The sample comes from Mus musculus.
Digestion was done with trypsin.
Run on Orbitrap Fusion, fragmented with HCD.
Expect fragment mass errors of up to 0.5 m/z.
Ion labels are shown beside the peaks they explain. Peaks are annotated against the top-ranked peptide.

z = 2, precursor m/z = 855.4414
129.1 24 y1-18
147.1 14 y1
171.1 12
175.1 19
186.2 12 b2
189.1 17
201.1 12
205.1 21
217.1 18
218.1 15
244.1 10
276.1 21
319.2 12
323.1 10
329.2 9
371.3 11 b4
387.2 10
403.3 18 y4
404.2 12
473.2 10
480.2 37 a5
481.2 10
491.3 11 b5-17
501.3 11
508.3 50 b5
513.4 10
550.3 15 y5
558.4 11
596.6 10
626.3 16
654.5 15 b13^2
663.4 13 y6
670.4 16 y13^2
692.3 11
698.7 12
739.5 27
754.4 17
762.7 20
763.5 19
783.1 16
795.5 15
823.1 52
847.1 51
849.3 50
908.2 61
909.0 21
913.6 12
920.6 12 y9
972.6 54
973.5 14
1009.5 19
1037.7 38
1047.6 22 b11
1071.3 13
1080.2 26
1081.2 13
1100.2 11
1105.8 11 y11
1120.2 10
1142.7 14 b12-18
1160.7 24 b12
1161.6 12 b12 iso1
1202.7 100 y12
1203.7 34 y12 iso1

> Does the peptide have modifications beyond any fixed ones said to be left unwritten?
Nope.

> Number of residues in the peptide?
Peptide length = 17 residues.

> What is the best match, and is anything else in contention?
GQQGHPNASAVLFGQAK, 99%

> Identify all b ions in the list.
b2, b4, b5, b11, b12 and b13.

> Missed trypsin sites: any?
Count: 0.

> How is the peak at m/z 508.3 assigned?
The peak at m/z 508.3 is the ion b5, which here means the first 5 residues (GQQGH), charge 1+.